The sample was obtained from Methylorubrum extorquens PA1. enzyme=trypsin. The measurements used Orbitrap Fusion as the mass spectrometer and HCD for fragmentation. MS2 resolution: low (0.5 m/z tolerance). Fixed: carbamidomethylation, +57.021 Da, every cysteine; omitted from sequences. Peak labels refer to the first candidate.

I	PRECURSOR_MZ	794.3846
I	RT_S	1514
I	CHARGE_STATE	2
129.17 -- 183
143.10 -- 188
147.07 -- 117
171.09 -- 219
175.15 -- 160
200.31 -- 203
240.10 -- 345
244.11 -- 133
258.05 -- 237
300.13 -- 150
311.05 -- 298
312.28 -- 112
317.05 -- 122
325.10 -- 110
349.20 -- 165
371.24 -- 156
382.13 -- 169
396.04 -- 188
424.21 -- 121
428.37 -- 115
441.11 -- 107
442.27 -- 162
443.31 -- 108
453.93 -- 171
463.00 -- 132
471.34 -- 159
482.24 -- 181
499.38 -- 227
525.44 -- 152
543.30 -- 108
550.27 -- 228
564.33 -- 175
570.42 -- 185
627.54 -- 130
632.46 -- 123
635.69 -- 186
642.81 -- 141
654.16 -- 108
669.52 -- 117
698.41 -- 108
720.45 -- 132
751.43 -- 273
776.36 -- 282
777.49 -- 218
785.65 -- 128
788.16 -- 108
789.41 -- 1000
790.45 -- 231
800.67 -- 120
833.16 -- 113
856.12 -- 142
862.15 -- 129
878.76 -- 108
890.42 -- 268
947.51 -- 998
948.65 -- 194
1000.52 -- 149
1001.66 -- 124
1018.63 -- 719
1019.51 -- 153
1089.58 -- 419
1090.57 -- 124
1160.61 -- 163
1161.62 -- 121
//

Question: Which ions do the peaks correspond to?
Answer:
| m/z | ion |
|---|---|
| 147.07 | y1 |
| 349.20 | y3 |
| 564.33 | y5 |
| 789.41 | y7 |
| 890.42 | y8 |
| 947.51 | y9 |
| 1018.63 | y10 |
| 1089.58 | y11 |
| 1160.61 | y12 |
| 171.09 | b2 |
| 300.13 | b3 |
| 428.37 | b4 |
| 499.38 | b5 |
| 570.42 | b6 |
| 698.41 | b8 |
| 129.17 | y1-H2O |
| 244.11 | y2-H2O |
| 1000.52 | y10-H2O |
| 482.24 | b5-NH3 |
| 143.10 | a2 |
| 471.34 | a5 |
| 785.65 | parent-H2O(2+) |
| 790.45 | y7 isotope |
| 948.65 | y9 isotope |
| 1019.51 | y10 isotope |
| 1090.57 | y11 isotope |
| 1161.62 | y12 isotope |

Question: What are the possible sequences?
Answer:
1. GLEQAAAGTPQSQSDK - 0.99

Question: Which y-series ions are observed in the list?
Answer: y1, y3, y5, y7, y8, y9, y10, y11 and y12.

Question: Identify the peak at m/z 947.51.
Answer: That's y9 at m/z 947.51, in other words the last 9 residues (GTPQSQSDK), charge 1+.

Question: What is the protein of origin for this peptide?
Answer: Xanthine dehydrogenase family protein subunit M (KEC54_04170, A0AAX3WK62), residues 320 to 335 (shared; other genes: 2).